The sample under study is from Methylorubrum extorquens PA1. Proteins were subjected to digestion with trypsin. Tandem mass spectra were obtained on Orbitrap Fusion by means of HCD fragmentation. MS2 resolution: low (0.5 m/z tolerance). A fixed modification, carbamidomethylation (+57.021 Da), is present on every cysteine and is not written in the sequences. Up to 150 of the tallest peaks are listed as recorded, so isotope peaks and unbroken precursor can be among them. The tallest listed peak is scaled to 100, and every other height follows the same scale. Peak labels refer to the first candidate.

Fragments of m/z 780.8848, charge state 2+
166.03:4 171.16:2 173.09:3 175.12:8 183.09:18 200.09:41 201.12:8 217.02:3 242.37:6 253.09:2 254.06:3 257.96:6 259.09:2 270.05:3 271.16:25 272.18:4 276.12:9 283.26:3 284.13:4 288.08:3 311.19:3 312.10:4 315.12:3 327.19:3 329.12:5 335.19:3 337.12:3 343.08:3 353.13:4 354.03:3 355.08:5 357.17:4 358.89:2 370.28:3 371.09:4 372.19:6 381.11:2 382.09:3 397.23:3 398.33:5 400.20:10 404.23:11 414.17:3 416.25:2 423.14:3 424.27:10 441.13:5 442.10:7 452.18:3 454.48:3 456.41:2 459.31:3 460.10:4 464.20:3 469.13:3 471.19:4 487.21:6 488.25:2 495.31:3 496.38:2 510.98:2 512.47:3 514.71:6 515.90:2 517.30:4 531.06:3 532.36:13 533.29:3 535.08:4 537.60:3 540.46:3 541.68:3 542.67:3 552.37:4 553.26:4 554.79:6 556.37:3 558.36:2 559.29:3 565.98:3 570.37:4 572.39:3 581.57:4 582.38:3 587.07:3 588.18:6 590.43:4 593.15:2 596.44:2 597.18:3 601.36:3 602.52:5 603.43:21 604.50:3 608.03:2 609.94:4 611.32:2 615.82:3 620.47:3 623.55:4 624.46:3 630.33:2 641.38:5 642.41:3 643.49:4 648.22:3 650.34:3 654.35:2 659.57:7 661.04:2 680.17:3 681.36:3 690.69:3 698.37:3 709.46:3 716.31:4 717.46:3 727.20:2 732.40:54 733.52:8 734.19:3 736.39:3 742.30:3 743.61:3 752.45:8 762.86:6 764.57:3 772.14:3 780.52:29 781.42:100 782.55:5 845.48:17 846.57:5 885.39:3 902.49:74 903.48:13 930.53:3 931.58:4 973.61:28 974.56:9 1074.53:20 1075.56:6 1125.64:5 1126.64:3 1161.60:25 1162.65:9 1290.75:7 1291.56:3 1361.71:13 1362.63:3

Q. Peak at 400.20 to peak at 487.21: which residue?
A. The two peaks differ by 87.01; this matches serine (S), residue mass 87.03.

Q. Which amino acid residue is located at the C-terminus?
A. Arginine [R].

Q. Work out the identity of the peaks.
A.
  175.12 y1 +R
  276.12 y2 +T
  404.23 y3 +Q
  532.36 y4 +Q
  603.43 y5 +A
  732.40 y6 +E
  845.48 y7 +I
  902.49 y8 +G
  973.61 y9 +A
  1074.53 y10 +T
  1161.60 y11 +S
  1290.75 y12 +E
  1361.71 y13 +A
  200.09 b2 +AQ
  271.16 b3 +A
  400.20 b4 +E
  487.21 b5 +S
  588.18 b6 +T
  716.31 b8 +AG
  183.09 b2-NH3
  253.09 b3-H2O
  254.06 b3-NH3
  469.13 b5-H2O
  641.38 b7-H2O
  698.37 b8-H2O
  372.19 a4
  459.31 a5
  488.25 b5 isotope
  533.29 y4 isotope
  604.50 y5 isotope
  733.52 y6 isotope
  846.57 y7 isotope
  903.48 y8 isotope
  974.56 y9 isotope
  1075.56 y10 isotope
  1162.65 y11 isotope
  1291.56 y12 isotope
  1362.63 y13 isotope

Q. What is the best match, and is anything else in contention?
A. {"AQAESTAGIEAQQTR": "99%"}

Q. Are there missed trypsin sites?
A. No site was missed.

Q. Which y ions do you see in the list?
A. y1, y2, y3, y4, y5, y6, y7, y8, y9, y10, y11, y12 and y13.